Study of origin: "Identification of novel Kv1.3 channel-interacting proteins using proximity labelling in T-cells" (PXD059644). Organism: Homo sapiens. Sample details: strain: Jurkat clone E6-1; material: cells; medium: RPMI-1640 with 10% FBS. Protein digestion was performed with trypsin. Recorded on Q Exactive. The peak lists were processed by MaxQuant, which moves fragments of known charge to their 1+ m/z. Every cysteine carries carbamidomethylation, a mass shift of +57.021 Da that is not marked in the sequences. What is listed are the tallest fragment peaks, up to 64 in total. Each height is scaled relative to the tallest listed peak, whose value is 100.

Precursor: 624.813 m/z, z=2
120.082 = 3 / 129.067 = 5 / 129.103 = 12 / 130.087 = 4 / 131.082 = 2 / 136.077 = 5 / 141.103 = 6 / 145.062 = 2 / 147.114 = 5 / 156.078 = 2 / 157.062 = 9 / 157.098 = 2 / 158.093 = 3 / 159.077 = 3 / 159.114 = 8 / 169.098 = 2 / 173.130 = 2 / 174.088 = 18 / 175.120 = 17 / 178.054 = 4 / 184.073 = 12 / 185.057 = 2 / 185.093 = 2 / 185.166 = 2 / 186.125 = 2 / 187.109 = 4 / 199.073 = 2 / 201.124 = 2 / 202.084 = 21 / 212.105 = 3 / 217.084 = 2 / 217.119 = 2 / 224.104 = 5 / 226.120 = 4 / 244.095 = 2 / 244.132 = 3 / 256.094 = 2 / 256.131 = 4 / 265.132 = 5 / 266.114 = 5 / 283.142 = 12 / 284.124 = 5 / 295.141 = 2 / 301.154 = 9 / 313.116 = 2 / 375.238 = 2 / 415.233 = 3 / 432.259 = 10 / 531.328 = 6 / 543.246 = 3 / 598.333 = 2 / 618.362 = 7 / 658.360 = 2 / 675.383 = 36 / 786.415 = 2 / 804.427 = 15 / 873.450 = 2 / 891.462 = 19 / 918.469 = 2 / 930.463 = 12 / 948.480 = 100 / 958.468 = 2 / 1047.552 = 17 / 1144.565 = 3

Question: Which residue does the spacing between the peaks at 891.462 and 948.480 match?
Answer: Here the gap is 57.018, a match for glycine (G) with its residue mass of 57.021.

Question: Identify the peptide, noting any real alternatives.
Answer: NSVGSEGSVGSIR 0.99

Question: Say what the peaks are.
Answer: 175.120 is y1 | 375.238 is y3 | 432.259 is y4 | 531.328 is y5 | 618.362 is y6 | 675.383 is y7 | 804.427 is y8 | 891.462 is y9 | 948.480 is y10 | 1047.552 is y11 | 202.084 is b2 | 301.154 is b3 | 158.093 is y1-NH3 | 415.233 is y4-NH3 | 658.360 is y7-NH3 | 786.415 is y8-H2O | 873.450 is y9-H2O | 930.463 is y10-H2O | 184.073 is b2-H2O | 185.057 is b2-NH3 | 283.142 is b3-H2O | 284.124 is b3-NH3 | 174.088 is a2 | 129.103 is int(VG-CO) | 145.062 is int(GS) | 157.098 is int(VG) | 159.114 is int(SV-CO) | 169.098 is int(SV-H2O) | 173.130 is int(SI-CO) | 187.109 is int(SV) | 199.073 is int(SE-H2O) | 201.124 is int(SI) | 217.084 is int(SE) | 226.120 is int(SVG-H2O) | 244.132 is int(SVG)

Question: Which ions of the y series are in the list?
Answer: y1, y3, y4, y5, y6, y7, y8, y9, y10 and y11.

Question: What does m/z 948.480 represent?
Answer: Peak at m/z 948.480, assigned y10: the last 10 residues (GSEGSVGSIR), charge 1+.

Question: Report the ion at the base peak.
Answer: m/z 948.480 is due to y10, that is, the last 10 residues (GSEGSVGSIR), charge 1+.